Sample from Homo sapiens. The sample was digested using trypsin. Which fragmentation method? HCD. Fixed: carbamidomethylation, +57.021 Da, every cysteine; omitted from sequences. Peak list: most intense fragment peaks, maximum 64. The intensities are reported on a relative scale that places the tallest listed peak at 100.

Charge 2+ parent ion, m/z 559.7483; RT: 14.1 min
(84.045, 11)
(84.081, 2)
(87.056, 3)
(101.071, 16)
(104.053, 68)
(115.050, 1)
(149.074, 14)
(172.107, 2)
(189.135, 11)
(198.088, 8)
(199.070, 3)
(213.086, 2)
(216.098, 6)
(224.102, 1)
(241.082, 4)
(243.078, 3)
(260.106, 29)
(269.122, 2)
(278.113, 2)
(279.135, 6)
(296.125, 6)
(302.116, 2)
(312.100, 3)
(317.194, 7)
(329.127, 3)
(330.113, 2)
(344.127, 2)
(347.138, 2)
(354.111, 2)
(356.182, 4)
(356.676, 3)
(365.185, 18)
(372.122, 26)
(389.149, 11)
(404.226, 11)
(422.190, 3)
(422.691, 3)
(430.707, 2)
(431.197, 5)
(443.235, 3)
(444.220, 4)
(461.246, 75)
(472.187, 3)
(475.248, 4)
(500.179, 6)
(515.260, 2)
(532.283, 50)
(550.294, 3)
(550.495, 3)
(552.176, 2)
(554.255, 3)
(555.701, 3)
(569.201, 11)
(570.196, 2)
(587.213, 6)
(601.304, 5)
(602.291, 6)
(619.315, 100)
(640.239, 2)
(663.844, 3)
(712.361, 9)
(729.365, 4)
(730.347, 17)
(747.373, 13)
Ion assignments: 189.135 (y1), 317.194 (y2), 404.226 (y3), 461.246 (y4), 532.283 (y5), 619.315 (y6), 747.373 (y7), 241.082 (b2), 372.122 (b3), 500.179 (b4), 587.213 (b5), 172.107 (y1-NH3), 443.235 (y4-H2O), 444.220 (y4-NH3), 515.260 (y5-NH3), 601.304 (y6-H2O), 602.291 (y6-NH3), 729.365 (y7-H2O), 730.347 (y7-NH3), 365.185 (y7-H2O++), 430.707 (y8-H2O++), 431.197 (y8-NH3++), 354.111 (b3-H2O), 569.201 (b5-H2O), 640.239 (b6-H2O), 84.045 (a1), 213.086 (a2), 344.127 (a3), 472.187 (a4), 198.088 (QS-H2O internal), 216.098 (QS internal), 260.106 (MQ internal), 329.127 (MQS-H2O internal), 347.138 (MQS internal), 389.149 (EMQ internal), 101.071 (immonium Q), 104.053 (immonium M)
Putative peptide: [Gln->pyro-Glu]-QEMQSAGSQR[Methyl] 0.99
Modified residues: cyclisation to pyroglutamate on the N-terminus and methylation on R10
Bond coverage: 8 of 9
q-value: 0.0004
Organism: Homo sapiens
Neutral mass: 1117.482 Da